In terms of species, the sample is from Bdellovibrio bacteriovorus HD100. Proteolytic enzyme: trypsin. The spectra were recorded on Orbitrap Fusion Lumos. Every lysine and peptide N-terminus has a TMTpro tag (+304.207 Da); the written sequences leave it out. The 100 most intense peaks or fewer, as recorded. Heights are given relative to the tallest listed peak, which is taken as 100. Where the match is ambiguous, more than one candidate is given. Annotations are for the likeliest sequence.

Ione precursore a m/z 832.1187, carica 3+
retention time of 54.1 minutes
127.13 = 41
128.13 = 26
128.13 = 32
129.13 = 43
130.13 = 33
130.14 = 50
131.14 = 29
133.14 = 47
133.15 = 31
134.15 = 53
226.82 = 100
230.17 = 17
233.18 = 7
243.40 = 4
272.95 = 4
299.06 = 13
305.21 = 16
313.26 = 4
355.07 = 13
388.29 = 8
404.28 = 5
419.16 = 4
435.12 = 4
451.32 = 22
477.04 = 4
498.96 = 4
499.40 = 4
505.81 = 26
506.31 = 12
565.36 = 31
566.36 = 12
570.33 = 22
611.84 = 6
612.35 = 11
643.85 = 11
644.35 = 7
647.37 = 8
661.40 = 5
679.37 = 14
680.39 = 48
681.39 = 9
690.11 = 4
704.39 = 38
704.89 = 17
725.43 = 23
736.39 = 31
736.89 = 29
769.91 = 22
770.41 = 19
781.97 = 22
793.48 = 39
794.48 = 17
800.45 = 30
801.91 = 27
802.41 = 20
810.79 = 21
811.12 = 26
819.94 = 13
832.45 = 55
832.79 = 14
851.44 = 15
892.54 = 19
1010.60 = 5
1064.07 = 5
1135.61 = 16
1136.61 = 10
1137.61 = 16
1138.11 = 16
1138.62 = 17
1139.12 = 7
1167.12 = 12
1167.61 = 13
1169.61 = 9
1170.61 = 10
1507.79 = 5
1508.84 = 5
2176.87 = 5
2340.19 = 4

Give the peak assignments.
- 451.32: y1
- 565.36: y2
- 680.39: y3
- 793.48: y4
- 892.54: y5
- 1137.61: y7
- 505.81: b4 2+
- 570.33: b5 2+
- 643.85: b6 2+
- 679.37: b7 2+
- 736.39: b8 2+
- 801.91: b9 2+
- 851.44: b10 2+
- 810.79: p-CH4SO 3+
- 305.21: tag ion
- 127.13: reporter ion
- 128.13: reporter ion
- 128.13: reporter ion
- 129.13: reporter ion
- 130.13: reporter ion
- 130.14: reporter ion
- 131.14: reporter ion
- 133.14: reporter ion
- 133.15: reporter ion
- 134.15: reporter ion
- 506.31: b4 2+ isotope
- 566.36: y2 isotope
- 644.35: b6 2+ isotope
- 681.39: y3 isotope
- 736.89: b8 2+ isotope
- 794.48: y4 isotope
- 802.41: b9 2+ isotope
- 811.12: p-CH4SO 3+ isotope
- 1138.62: y7 isotope

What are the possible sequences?
KGTDEM(+15.99)ANMVIDNK
Match probability: 0.99
Other contenders: none in contention

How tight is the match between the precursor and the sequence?
The expected m/z is 832.1202, making the error -1.8 ppm.

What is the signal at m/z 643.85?
The m/z 643.85 peak is b6 2+, meaning the first 6 residues (KGTDEM), charge 2+.